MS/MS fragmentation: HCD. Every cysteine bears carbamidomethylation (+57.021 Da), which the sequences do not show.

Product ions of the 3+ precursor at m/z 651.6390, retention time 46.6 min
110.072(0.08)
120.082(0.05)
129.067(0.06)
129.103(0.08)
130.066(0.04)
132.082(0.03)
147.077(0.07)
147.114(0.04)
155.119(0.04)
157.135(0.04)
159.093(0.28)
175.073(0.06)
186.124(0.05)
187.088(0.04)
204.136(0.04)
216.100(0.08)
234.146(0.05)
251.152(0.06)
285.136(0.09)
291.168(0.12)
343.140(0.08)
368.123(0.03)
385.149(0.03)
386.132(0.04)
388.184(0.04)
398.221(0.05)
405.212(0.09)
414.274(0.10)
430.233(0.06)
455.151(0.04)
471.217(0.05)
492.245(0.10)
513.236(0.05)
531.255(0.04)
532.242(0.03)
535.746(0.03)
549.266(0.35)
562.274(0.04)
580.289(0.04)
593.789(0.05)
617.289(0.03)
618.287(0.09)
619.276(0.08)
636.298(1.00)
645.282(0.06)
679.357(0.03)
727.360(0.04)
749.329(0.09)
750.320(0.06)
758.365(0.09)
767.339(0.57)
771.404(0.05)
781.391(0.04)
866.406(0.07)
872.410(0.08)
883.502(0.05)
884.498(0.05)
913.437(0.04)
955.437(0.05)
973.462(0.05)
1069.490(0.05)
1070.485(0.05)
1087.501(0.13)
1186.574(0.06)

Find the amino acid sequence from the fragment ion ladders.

Converting the precursor at m/z 651.6390 (3+) to neutral mass gives 1951.895 Da.

Take water plus a proton (19.018) as the start and read the y series from the C-terminus:
y1 147.114: +128.096 = K
y2 234.146: +87.032 = S
y3 291.168: +57.022 = G
y4 405.212: +114.044 = N
y5 492.245: +87.033 = S
y6 549.266: +57.021 = G
y7 636.298: +87.032 = S
y8 767.339: +131.041 = M
y9 866.406: +99.067 = V
Subtract the last y ion from the whole peptide (MH+): 1086.50 = a stretch that the mass alone does not identify

Reading from the N-terminal end, the b series starts at a proton (1.007):
b2 175.073: +174.066 = possibly S + S
b? 645.282: +470.209 = a stretch that the mass alone does not identify
b? 758.365: +113.083 = L/I
b? 872.410: +114.045 = N
b? 973.462: +101.052 = T
b? 1087.501: +114.039 = N
b? 1186.574: +99.073 = V

What the steps support is [gap 174.066][gap 470.209]LNTNVMSGSNGSK; they leave the rest open. Read L as L or I.

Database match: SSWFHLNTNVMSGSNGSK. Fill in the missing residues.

174.066 Da is SS, whose residues add up to 174.064.
470.209 Da is WFH, whose residues add up to 470.207.
Calculated mass 1951.885 Da; observed 1951.895 Da.

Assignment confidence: firm
Fragment assignments: 147.114 (y1), 234.146 (y2), 291.168 (y3), 405.212 (y4), 492.245 (y5), 549.266 (y6), 636.298 (y7), 767.339 (y8), 866.406 (y9), 175.073 (b2), 645.282 (b5), 758.365 (b6), 872.410 (b7), 973.462 (b8), 1087.501 (b9), 1186.574 (b10), 593.789 (b10(2+)), 129.103 (y1-H2O), 388.184 (y4-NH3), 531.255 (y6-H2O), 532.242 (y6-NH3), 618.287 (y7-H2O), 619.276 (y7-NH3), 749.329 (y8-H2O), 750.320 (y8-NH3), 343.140 (b3-H2O), 1069.490 (b9-H2O), 1070.485 (b9-NH3), 535.746 (b9-NH3(2+)), 147.077 (a2), 617.289 (a5), 216.100 (internal NT), 251.152 (internal HL), 285.136 (internal FH), 398.221 (internal FHL), 471.217 (internal WFH), 110.072 (imm H), 120.082 (imm F), 159.093 (imm W)